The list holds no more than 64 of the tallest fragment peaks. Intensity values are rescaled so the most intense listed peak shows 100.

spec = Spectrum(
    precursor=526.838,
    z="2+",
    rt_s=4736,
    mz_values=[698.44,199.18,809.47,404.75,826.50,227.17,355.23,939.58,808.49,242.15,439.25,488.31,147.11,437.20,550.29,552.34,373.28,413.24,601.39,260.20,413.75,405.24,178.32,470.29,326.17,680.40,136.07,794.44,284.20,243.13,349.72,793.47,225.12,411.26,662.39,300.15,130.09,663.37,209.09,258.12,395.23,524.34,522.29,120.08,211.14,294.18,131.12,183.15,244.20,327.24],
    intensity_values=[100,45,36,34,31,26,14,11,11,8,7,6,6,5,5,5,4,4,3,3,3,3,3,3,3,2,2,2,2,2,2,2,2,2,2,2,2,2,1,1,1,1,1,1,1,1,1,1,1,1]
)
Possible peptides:
#1 ILQPLDLIK [0.99]
Chemical formula: C50H89N11O13 | Share of listed intensity explained: 89% | Bond coverage: 8 of 8 | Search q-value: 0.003 | Measured neutral mass: 1051.661 Da | Specificity: one end was not made by the enzyme
Fragment matches:
130.09,y1-NH3
147.11,y1
183.15,int PL-CO
199.18,a2
211.14,int PL
227.17,b2
242.15,int LQ
260.20,y2
326.17,int PLD
327.24,a3
349.72,y6(2+)
355.23,b3
373.28,y3
404.75,y7-H2O(2+)
405.24,y7-NH3(2+)
413.75,y7(2+)
439.25,int PLDL
470.29,y8(2+)
488.31,y4
552.34,int PLDLI
601.39,y5
662.39,b6-H2O
663.37,b6-NH3
680.40,b6
698.44,y6
808.49,y7-H2O
809.47,y7-NH3
826.50,y7
939.58,y8

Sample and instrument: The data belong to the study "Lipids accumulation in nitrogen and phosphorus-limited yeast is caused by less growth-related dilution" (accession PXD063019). Organisms in this study: Yarrowia lipolytica and Rhodotorula toruloides. Experimental condition: strain: IFO0880; material: cells; method: label-free data-dependent acquisition, Orbitrap Fusion Lumos. Cleavage enzyme: trypsin. The fragments were produced by HCD.